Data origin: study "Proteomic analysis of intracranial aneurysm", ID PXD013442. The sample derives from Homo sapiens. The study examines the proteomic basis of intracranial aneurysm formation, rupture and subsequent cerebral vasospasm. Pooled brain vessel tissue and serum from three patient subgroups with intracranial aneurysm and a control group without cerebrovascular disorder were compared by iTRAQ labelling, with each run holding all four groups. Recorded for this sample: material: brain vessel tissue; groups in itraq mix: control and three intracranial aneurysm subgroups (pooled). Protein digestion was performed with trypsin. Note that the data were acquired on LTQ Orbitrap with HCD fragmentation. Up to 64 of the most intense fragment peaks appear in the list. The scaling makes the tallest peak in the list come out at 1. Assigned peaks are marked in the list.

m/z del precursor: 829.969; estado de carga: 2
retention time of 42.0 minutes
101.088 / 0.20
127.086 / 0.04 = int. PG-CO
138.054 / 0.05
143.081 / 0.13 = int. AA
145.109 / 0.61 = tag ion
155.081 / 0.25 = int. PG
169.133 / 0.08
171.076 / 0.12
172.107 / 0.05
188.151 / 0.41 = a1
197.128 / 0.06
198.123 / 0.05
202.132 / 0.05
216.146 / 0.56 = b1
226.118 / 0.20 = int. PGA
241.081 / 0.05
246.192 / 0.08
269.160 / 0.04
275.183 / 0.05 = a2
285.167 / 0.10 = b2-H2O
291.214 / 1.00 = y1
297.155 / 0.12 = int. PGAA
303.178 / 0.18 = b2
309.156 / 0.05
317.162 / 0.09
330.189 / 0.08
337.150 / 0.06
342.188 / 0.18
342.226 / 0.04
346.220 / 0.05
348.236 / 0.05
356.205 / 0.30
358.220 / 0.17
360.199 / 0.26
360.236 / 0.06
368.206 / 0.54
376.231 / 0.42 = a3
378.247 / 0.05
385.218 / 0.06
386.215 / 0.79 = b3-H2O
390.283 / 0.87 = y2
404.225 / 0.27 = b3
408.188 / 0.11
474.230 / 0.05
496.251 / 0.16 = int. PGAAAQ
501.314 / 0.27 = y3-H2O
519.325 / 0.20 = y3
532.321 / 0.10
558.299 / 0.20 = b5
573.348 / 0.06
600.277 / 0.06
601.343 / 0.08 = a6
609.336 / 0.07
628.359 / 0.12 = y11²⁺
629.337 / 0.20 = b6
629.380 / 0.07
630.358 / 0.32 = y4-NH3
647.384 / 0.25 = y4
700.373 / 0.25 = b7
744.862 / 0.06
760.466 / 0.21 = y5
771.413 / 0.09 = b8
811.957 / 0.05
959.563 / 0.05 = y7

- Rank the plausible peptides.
  [+144.1021]-ASTPGAAAQIQEVK[+144.1021] - firm